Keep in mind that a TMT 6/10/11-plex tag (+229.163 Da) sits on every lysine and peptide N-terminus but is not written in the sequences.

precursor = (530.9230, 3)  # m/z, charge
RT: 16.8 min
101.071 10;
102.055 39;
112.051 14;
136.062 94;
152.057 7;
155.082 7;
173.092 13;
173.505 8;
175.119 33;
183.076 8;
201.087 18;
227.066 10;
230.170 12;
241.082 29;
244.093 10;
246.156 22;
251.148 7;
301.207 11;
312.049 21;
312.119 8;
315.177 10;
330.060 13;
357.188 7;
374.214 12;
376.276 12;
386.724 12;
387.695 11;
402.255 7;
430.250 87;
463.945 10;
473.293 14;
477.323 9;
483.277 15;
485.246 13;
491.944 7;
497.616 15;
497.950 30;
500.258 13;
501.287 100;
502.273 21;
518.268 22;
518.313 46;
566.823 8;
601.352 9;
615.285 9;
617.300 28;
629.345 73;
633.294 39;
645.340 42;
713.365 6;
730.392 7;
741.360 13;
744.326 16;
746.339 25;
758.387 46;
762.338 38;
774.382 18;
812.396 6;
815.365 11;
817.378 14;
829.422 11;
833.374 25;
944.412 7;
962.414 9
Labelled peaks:
| m/z | ion |
|---|---|
| 175.119 | y(1) |
| 246.156 | y(2) |
| 962.414 | y(8) |
| 430.250 | b(2) |
| 501.287 | b(3) |
| 629.345 | b(4) |
| 944.412 | y(8)-H2O |
| 483.277 | b(3)-H2O |
| 402.255 | a(2) |
| 473.293 | a(3) |
| 601.352 | a(4) |
| 101.071 | imm. Q |
| 102.055 | imm. E |
| 230.170 | cleaved tag |
Leading candidate: EAAQAIFAS(+79.97)M(+15.99)AR
ID confidence: strong, 90%
Other possibilities: none found
Mods: phosphorylation on S9 and oxidation on M10; Monoisotopic mass: 1589.7476 Da; Precursor mass error: -0.3 ppm; Bonds covered: 5 of 11; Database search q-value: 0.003; Neutral mass: 1589.747 Da; Order not fixed by the main ion series: E1-A2, A5-M10

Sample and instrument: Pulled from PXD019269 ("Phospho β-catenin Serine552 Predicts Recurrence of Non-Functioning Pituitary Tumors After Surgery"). The sample was obtained from Homo sapiens. Conditions of this sample: material: pituitary tumour tissue; clinical group: non-functioning pituitary tumour; extract: TiO2 phosphopeptide enrichment; tmt channels: non-invasive/non-recurrent (126), invasive (127, 129), recurrent (130); fraction: bRPLC fraction 9. Protease for the digest: trypsin. Data were collected with HCD fragmentation on LTQ Orbitrap.